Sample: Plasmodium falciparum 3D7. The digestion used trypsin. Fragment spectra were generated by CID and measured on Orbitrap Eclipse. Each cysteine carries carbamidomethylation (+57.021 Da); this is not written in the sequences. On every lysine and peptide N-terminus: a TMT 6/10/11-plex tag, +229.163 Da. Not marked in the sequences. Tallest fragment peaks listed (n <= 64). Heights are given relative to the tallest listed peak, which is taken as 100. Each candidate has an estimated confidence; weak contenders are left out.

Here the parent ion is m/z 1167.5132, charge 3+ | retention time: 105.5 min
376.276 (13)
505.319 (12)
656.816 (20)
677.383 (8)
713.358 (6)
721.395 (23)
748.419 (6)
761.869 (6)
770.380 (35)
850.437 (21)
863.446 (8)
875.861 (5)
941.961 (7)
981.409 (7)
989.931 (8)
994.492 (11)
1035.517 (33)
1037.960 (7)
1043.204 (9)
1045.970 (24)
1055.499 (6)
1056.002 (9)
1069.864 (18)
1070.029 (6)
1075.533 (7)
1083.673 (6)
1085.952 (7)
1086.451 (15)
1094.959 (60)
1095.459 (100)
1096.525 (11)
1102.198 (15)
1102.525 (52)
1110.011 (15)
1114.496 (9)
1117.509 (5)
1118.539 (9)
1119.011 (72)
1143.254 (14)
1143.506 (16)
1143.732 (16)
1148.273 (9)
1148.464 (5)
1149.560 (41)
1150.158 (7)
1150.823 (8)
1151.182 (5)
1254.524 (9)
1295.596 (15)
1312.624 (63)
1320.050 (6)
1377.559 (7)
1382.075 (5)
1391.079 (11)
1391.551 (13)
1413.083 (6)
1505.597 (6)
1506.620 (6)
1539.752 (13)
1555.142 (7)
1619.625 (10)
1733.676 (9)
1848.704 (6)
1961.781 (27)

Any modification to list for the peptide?
The answer is yes: phosphorylation on S8.

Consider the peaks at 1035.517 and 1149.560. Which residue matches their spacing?
For a gap of 114.043, the match is asparagine (N), with residue mass 114.043.

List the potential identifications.
YGLNADMS(ph)DDGGNNDINIYNGQESEEK
Posterior probability: 0.99
Lower-ranked matches: nothing close

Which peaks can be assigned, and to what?
376.276 [y(1)], 505.319 [y(2)], 721.395 [y(4)], 850.437 [y(5)], 1035.517 [y(7)], 1149.560 [y(8)], 1312.624 [y(9)], 656.816 [y(9)++], 713.358 [y(10)++], 1539.752 [y(11)], 770.380 [y(11)++], 1055.499 [y(17)++], 677.383 [b(4)], 748.419 [b(5)], 863.446 [b(6)], 994.492 [b(7)], 1391.551 [b(10)], 1505.597 [b(12)], 1619.625 [b(13)], 1733.676 [b(14)], 1848.704 [b(15)], 1961.781 [b(16)], 1295.596 [y(9)-NH3], 761.869 [y(11)-NH3++], 1056.002 [y(17)++ isotope]

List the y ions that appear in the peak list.
y1, y2, y4, y5, y7, y8, y9, y10, y11 and y17.